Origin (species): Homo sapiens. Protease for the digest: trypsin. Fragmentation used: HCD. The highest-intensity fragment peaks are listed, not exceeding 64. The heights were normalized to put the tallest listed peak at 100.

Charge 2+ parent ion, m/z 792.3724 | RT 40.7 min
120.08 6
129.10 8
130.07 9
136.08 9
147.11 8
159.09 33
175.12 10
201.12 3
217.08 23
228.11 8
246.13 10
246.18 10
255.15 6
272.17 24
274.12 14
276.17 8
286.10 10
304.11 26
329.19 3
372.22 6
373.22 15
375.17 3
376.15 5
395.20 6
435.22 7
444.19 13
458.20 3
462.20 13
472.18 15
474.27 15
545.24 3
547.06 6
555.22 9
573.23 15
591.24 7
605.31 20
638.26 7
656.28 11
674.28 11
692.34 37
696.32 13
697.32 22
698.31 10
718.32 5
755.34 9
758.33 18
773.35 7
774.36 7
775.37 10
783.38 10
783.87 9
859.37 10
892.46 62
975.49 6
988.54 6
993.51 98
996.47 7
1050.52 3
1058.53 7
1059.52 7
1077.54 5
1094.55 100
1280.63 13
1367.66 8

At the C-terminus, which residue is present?
R, that is, arginine.

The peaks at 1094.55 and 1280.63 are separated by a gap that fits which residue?
Observed difference: 186.08. Matching residue: tryptophan (W). Residue mass: 186.08.

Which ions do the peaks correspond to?
175.12 = y1, 272.17 = y2, 373.22 = y3, 474.27 = y4, 605.31 = y5, 692.34 = y6, 892.46 = y8, 993.51 = y9, 1094.55 = y10, 1280.63 = y11, 1367.66 = y12, 217.08 = b2, 304.11 = b3, 591.24 = b5, 255.15 = y2-NH3, 975.49 = y9-H2O, 286.10 = b3-H2O, 472.18 = b4-H2O, 573.23 = b5-H2O, 674.28 = b6-H2O, 773.35 = b7-H2O, 783.87 = precursor-NH3++, 201.12 = int(TV), 246.13 = int(SW-CO), 274.12 = int(SW), 375.17 = int(SWT), 159.09 = immonium W

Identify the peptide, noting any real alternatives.
TDSWTTVTSMTTPR
How sure: 0.99

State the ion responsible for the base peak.
The ion at m/z 1094.55 is y10, corresponding to the last 10 residues (TTVTSMTTPR), charge 1+.

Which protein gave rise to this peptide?
Kelch-like protein 12 (KLHL12, Q53G59), residues 497 to 510.

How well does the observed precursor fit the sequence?
Calc. m/z 792.3721, error +0.3 ppm.